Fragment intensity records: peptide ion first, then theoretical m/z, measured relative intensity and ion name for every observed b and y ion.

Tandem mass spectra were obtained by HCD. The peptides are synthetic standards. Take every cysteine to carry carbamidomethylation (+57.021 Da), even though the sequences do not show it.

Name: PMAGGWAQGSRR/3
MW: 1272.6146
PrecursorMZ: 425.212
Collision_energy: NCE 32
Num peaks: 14
175.119 14 y1
229.101 9 b2
300.138 2 b3
302.170 1 y5++
337.688 2 y6++
430.728 3 y7++
459.239 6 y8++
475.274 3 y4
487.749 24 y9++
523.268 100 y10++
588.788 86 y11++
603.332 3 y5
674.369 3 y6
974.492 1 y9

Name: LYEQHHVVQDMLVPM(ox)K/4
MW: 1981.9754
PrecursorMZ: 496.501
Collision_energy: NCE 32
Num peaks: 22
147.113 6 y1
196.104 3 y3++
245.638 1 y4++
277.155 4 b2
294.148 7 y2
391.201 58 y3
404.690 2 b6++
417.204 2 b10+++
454.225 5 b7++
490.269 15 y4
503.759 7 b8++
567.788 7 b9++
603.353 5 y5
625.302 100 b10++
671.315 1 b5
690.822 11 b11++
747.364 2 b12++
808.374 3 b6
907.442 3 b7
1006.510 3 b8
1249.596 2 b10
1380.636 1 b11

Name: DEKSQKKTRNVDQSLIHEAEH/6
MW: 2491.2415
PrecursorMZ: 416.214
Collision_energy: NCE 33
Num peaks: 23
156.077 80 y1
245.077 7 b2
285.119 7 y2
311.633 100 y5++
312.491 1 y8+++
356.156 16 y3
367.872 1 b9+++
368.175 59 y6++
373.172 3 b3
405.886 8 b10+++
422.730 2 b7++
424.717 17 y7++
438.909 14 b11+++
477.251 30 b12+++
485.199 28 y4
519.938 5 b13+++
548.948 1 b14+++
608.326 1 b10++
622.258 24 y5
657.860 5 b11++
715.373 8 b12++
735.342 3 y6
779.403 2 b13++

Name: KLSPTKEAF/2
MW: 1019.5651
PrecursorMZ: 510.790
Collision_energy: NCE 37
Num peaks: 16
166.086 100 y1
237.123 35 y2
242.186 43 b2
328.211 9 b6++
329.218 30 b3
346.684 13 y6++
392.732 9 b7++
428.250 13 b8++
494.261 61 y4
595.309 22 y5
655.414 17 b6
692.361 87 y6
779.393 83 y7
784.456 9 b7
855.493 9 b8
892.477 17 y8

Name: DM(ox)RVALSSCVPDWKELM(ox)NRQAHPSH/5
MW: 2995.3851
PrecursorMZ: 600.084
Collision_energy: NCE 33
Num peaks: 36
156.077 100 y1
210.089 3 b3++
239.114 9 y4++
243.109 10 y2
259.623 6 b4++
263.070 1 b2
295.142 10 b5++
340.162 42 y3
351.684 4 b6++
395.200 7 b7++
419.171 6 b3
477.220 2 y4
518.239 9 b4
550.604 11 y13+++
588.946 2 y14+++
589.276 46 b5
603.793 3 y10++
621.297 32 y15+++
654.320 4 y16+++
668.315 8 y11++
676.316 2 y6
702.360 15 b6
707.663 1 y17+++
732.362 5 y12++
736.674 3 y18+++
765.685 3 y19+++
789.392 4 b7
825.402 7 y13++
831.392 2 b14++
832.417 2 y7
876.424 2 b8
882.915 3 y14++
931.442 20 y15++
946.460 2 y8
980.976 2 y16++
1036.455 2 b9

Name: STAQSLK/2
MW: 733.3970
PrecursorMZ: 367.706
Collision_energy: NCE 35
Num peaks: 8
147.113 100 y1
189.087 32 b2
260.197 33 y2
347.229 64 y3
388.183 7 b4
475.287 24 y4
546.325 96 y5
647.372 13 y6

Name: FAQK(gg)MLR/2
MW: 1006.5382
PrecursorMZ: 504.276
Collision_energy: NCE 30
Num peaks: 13
175.119 37 y1
219.113 36 b2
288.203 22 y2
347.171 7 b3
395.224 11 y5++
419.243 39 y3
430.742 32 y6++
589.309 6 b4
661.381 67 y4
720.350 5 b5
789.440 100 y5
833.434 4 b6
860.477 49 y6

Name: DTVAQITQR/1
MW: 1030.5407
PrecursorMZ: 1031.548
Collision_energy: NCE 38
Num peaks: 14
175.119 62 y1
217.082 31 b2
303.178 18 y2
316.150 76 b3
387.187 100 b4
404.225 26 y3
515.246 23 b5
517.309 11 y4
628.330 12 b6
645.368 5 y5
716.405 8 y6
729.378 2 b7
815.473 8 y7
916.521 62 y8

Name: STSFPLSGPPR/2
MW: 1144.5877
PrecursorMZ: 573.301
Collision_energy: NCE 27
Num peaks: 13
189.087 15 b2
276.119 8 b3
362.211 44 y7++
369.224 6 y3
423.187 3 b4
426.246 11 y4
435.745 14 y8++
479.261 1 y9++
513.278 13 y5
626.362 6 y6
723.415 100 y7
870.483 7 y8
957.515 17 y9

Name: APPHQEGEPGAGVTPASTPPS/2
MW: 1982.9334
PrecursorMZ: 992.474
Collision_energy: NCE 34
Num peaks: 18
169.097 4 b2
203.103 34 y2
300.155 100 y3
401.203 3 y4
403.209 2 b4
531.267 4 b5
564.757 2 b12++
656.325 3 y7
660.310 3 b6
664.815 1 b14++
717.331 2 b7
846.374 14 b8
1000.448 2 b10
1071.485 3 b11
1128.507 3 b12
1227.575 5 b13
1328.623 5 b14
1684.792 3 b18